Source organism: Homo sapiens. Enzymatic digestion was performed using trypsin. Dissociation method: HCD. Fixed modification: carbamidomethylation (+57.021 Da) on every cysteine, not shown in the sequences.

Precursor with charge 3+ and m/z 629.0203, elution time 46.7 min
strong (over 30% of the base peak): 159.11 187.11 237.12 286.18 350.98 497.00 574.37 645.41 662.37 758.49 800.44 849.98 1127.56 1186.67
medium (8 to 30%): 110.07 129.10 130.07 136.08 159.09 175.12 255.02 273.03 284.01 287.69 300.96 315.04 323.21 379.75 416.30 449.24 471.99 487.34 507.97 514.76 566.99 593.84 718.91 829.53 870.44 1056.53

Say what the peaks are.
m/z 175.12: y1
m/z 416.30: y3
m/z 487.34: y4
m/z 574.37: y5
m/z 287.69: y5++
m/z 645.41: y6
m/z 323.21: y6++
m/z 758.49: y7
m/z 379.75: y7++
m/z 829.53: y8
m/z 1186.67: y12
m/z 593.84: y12++
m/z 662.37: y13++
m/z 718.91: y14++
m/z 800.44: y15++
m/z 849.98: y16++
m/z 566.99: y16+++
m/z 187.11: b2
m/z 286.18: b3
m/z 449.24: b4
m/z 870.44: b9
m/z 1056.53: b10
m/z 1127.56: b11
m/z 159.11: a2
m/z 110.07: imm. H
m/z 136.08: imm. Y
m/z 159.09: imm. W

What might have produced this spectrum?
SVVYIHGGGWALASAKIR 0.99